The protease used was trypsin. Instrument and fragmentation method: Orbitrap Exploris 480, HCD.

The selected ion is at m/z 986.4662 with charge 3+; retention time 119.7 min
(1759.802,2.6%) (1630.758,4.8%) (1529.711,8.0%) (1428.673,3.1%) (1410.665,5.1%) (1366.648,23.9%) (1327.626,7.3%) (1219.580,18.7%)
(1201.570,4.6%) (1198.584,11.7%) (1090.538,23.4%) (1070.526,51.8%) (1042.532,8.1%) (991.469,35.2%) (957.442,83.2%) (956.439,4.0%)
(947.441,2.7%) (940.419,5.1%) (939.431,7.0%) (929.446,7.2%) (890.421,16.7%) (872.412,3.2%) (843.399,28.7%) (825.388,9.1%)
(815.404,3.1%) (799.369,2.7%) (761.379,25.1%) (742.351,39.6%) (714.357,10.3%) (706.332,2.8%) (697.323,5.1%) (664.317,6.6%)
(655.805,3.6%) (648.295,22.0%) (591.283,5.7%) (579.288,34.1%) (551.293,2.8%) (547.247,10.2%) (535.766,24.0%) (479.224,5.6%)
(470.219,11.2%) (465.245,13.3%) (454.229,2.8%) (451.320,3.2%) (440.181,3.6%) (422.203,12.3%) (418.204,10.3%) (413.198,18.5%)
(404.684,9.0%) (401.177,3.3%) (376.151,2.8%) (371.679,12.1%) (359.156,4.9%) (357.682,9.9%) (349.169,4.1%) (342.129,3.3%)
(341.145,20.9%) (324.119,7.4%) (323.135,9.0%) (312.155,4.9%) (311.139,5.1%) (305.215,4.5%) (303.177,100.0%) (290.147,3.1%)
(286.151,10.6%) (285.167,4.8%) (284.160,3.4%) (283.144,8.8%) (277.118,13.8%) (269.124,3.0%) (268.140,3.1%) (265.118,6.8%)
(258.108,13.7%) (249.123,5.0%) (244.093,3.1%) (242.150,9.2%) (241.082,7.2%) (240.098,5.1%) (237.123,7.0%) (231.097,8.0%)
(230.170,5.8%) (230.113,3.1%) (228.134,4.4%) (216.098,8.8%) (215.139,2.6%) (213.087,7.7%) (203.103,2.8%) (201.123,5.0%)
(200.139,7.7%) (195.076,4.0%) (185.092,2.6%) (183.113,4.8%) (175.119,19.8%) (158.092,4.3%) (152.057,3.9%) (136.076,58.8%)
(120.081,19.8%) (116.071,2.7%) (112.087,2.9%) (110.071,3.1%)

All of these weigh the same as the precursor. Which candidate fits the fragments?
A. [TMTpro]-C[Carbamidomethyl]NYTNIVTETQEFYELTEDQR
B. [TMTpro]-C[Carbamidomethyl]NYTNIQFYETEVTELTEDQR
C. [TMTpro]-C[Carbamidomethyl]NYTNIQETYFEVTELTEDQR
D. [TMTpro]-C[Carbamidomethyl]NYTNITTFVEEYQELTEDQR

Option C: [TMTpro]-C[Carbamidomethyl]NYTNIQETYFEVTELTEDQR. Matching b and y ions: 13 for A, 18 for B, 23 for C and 15 for D.

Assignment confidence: 99%
Explained peaks: y2 (303.177) | b5 (957.442) | imm Y (136.076) | b6 (1070.526) | b3 (742.351) | y8 (991.469) | b2 (579.288) | b4 (843.399) | y6 (761.379) | y11 (1366.648) | y9 (1090.538) | y5 (648.295) | internal QET-H2O (341.145) | y1 (175.119) | imm F (120.081) | y10 (1219.580) | y7 (890.421) | internal FE (277.118) | internal QE (258.108) | b1 (465.245) | b7 (1198.584) | y2-NH3 (286.151) | a3 (714.357) | y3 (418.204) | y4 (547.247) | internal IQ (242.150) | b4-H2O (825.388) | internal TN (216.098) | internal YF-CO (283.144) | a6 (1042.532) | internal ET (231.097) | y12 (1529.711) | internal NI-CO (200.139) | internal ET-H2O (213.087) | b8 (1327.626) | a5 (929.446) | internal YT-CO (237.123) | b5-H2O (939.431) | internal YT (265.118) | b5-NH3 (940.419) | internal QE-H2O (240.098) | b9-H2O (1410.665) | internal YF (311.139) | internal VT (201.123) | internal FE-CO (249.123) | internal QET (359.156) | y13 (1630.758) | y2-H2O (285.167) | internal VT-H2O (183.113) | y10-H2O (1201.570) | tag ion (305.215) | internal NI (228.134) | y1-NH3 (158.092) | internal YFE (440.181) | y3-NH3 (401.177) | y7-H2O (872.412) | internal DQ (244.093) | internal QE-CO (230.113) | a4 (815.404) | b9 (1428.673) | imm R-NH3 (112.087) | internal ET-CO (203.103) | a2 (551.293) | y14 (1759.802) | internal LT (215.139)